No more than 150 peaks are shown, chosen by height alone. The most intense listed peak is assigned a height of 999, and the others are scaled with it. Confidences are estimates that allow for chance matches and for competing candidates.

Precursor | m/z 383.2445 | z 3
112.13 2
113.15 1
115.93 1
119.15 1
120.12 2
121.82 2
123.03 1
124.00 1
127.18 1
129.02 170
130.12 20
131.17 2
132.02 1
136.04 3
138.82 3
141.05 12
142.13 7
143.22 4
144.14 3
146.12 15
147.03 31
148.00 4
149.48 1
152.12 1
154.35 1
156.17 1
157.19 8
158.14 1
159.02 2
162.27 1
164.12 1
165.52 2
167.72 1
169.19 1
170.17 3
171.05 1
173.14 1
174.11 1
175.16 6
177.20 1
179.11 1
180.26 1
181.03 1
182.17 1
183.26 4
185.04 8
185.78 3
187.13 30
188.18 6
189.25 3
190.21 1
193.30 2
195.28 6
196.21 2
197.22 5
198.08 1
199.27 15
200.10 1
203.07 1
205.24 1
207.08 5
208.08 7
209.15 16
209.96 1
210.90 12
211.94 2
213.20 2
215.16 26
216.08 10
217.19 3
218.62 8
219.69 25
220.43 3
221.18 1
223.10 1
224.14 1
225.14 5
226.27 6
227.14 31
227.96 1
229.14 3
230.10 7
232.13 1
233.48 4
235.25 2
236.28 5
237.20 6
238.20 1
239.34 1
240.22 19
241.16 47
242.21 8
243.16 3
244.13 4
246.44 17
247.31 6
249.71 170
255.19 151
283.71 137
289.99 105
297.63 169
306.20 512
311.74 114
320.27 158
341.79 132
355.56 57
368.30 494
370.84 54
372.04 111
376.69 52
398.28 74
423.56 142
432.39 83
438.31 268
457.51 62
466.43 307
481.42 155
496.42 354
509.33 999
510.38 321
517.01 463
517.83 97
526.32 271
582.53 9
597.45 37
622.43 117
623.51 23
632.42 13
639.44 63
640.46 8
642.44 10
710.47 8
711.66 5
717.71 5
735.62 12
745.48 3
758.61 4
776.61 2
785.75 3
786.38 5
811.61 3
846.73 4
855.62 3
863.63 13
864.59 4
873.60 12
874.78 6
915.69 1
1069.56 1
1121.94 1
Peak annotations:
a1 or y1-18	129.02
y1	147.03
y3^2+	219.69
b5^2+	320.27
b6^2+	355.56
y6^2+	368.30
y7^2+	432.39
y3	438.31
y8^2+	496.42
y4	509.33
y4 isotope	510.38
b4	526.32
y5	622.43
y5 isotope	623.51
b5	639.44
b5 isotope	640.46
Interpretation: (+57.02)-VKQLLAYKK, 90%
Mods: carbamidomethylation on the N-terminus | Chemical formula: C54H94N14O13 | Mass error: -0.7 ppm | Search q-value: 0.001 | From protein: Large ribosomal subunit protein bL35 (rpmI, A6QHL3) | Protein positions: 58-66 | Taxon: Staphylococcus aureus | Precursor neutral mass: 1146.712 Da | Order taken from the database: Y7-K8

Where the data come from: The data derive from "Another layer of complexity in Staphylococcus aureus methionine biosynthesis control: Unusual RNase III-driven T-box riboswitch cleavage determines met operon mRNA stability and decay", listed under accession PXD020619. The sample was obtained from Staphylococcus aureus subsp. aureus str. Newman. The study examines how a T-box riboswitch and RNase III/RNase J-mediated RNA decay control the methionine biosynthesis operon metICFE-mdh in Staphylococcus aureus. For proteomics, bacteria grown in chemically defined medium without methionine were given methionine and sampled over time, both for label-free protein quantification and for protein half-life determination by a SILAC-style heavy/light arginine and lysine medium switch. Sample conditions: strain: Newman; material: cells; medium: chemically defined medium without methionine; treatment: methionine addition after methionine deprivation; dose: 10 mM methionine. Peptides were generated by digestion with trypsin. Fragment tolerance: 0.5 m/z.